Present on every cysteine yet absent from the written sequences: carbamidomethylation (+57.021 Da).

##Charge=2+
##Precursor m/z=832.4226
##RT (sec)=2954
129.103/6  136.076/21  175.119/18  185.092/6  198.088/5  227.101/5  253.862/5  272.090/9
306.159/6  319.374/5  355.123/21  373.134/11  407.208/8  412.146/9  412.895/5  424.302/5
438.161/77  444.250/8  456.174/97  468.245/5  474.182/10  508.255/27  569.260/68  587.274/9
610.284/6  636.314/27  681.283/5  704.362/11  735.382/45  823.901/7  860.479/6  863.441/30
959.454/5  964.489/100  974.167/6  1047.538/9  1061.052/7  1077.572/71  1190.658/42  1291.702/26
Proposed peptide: (+42.01)-DNTTLLTQVQTTMR - 0.99
Monoisotopic mass: 1662.8247 Da
Mass error: +3.6 ppm
Intensity explained: 74%
Cleavages seen: 12 of 13
Protein: Dynactin subunit 2 (DCTN2, Q13561)
Species: Homo sapiens
Stretches of unproven order: D1-N2
Ions assigned:
m/z 175.12: y1
m/z 272.09: b2
m/z 306.16: y2
m/z 355.12: b3-H2O
m/z 373.13: b3
m/z 407.21: y3
m/z 456.17: b4-H2O
m/z 474.18: b4
m/z 508.26: y4
m/z 569.26: b5-H2O
m/z 587.27: b5
m/z 636.31: y5
m/z 735.38: y6
m/z 823.90: precursor-NH3++
m/z 863.44: y7
m/z 964.49: y8
m/z 1077.57: y9
m/z 1190.66: y10
m/z 1291.70: y11

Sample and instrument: The sample was taken from Homo sapiens. Digestion of the proteins employed trypsin. Spectra were acquired by HCD fragmentation.